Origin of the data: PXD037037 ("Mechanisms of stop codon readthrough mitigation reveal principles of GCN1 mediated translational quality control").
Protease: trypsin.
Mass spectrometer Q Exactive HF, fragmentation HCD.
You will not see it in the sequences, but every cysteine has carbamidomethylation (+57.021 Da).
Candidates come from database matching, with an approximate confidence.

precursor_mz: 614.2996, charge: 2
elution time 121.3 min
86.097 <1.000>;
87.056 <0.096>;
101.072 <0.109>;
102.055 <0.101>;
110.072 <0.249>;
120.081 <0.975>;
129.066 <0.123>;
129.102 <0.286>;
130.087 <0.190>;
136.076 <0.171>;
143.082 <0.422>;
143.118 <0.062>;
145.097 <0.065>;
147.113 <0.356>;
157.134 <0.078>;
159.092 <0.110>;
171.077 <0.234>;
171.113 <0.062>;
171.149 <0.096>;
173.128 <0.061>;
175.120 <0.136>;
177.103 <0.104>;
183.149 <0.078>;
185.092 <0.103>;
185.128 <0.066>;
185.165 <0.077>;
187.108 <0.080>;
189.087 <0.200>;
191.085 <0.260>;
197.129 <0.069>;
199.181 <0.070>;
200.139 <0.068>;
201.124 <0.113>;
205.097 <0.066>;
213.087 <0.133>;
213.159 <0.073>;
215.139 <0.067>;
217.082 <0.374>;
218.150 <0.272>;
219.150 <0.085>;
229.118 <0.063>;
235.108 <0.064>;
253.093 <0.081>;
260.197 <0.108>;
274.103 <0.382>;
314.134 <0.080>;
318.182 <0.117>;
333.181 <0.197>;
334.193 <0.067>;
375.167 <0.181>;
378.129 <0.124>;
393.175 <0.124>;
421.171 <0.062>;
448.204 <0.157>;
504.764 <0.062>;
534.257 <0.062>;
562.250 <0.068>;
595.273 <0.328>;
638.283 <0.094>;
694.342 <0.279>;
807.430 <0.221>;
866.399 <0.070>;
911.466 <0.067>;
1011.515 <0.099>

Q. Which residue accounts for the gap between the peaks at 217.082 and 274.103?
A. A difference of 57.021 is observed; it matches glycine (G), residue mass 57.021.

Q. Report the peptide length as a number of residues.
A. Length: 11 residues.

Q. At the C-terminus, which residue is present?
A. It is lysine (K).

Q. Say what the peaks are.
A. 147.113 is y1 | 218.150 is y2 | 448.204 is y4 | 595.273 is y5 | 694.342 is y6 | 807.430 is y7 | 1011.515 is y9 | 217.082 is b2 | 274.103 is b3 | 421.171 is b4 | 534.257 is b5 | 129.102 is y1-H2O | 130.087 is y1-NH3 | 200.139 is y2-H2O | 201.124 is y2-NH3 | 189.087 is a2 | 393.175 is a4 | 177.103 is internal-GF-CO | 185.165 is internal-LV-CO | 205.097 is internal-GF | 213.159 is internal-LV | 318.182 is internal-GFL | 378.129 is internal-FDD | 86.097 is immonium L/I | 120.081 is immonium F

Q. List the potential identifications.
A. TN[+0.9840]GFLVFDDAK
Confidence: almost certain, 98%
Alternative assignments: -

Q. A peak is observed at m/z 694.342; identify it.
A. That peak, m/z 694.342, is y6: the last 6 residues (VFDDAK), charge 1+.